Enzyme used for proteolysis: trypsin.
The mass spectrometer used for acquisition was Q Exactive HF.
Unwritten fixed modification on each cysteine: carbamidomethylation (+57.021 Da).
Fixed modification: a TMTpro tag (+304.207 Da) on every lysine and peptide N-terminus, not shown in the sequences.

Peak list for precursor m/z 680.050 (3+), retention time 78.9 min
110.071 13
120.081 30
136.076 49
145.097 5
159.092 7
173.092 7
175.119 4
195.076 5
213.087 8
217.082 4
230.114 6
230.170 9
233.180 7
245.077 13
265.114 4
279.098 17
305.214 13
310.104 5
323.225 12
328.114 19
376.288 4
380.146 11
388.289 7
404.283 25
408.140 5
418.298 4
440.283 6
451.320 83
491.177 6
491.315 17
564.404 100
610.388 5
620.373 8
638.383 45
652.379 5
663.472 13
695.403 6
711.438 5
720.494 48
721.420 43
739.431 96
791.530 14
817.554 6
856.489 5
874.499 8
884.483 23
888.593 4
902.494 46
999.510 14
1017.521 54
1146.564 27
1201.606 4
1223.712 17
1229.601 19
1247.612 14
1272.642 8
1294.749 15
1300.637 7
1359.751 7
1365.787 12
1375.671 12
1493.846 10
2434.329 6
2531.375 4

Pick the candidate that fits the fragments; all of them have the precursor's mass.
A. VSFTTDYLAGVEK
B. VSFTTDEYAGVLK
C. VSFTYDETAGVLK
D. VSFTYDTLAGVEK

The peptide is VSFTYDETAGVLK (C).

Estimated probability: 0.99
Labelled peaks: 120.081 [imm F]; 136.076 [imm Y]; 145.097 [internal TA-CO]; 173.092 [internal TA]; 217.082 [internal DE-CO]; 230.114 [internal TAG]; 245.077 [internal DE]; 279.098 [internal YD]; 305.214 [tag ion]; 376.288 [a1]; 380.146 [internal TYD]; 404.283 [b1]; 408.140 [internal YDE]; 451.320 [y1]; 491.315 [b2]; 564.404 [y2]; 610.388 [a3]; 620.373 [b3-H2O]; 638.383 [b3]; 663.472 [y3]; 711.438 [a4]; 720.494 [y4]; 721.420 [b4-H2O]; 739.431 [b4]; 791.530 [y5]; 874.499 [a5]; 884.483 [b5-H2O]; 902.494 [b5]; 999.510 [b6-H2O]; 1017.521 [b6]; 1146.564 [b7]; 1229.601 [b8-H2O]; 1247.612 [b8]; 1300.637 [b9-H2O]; 1375.671 [b10]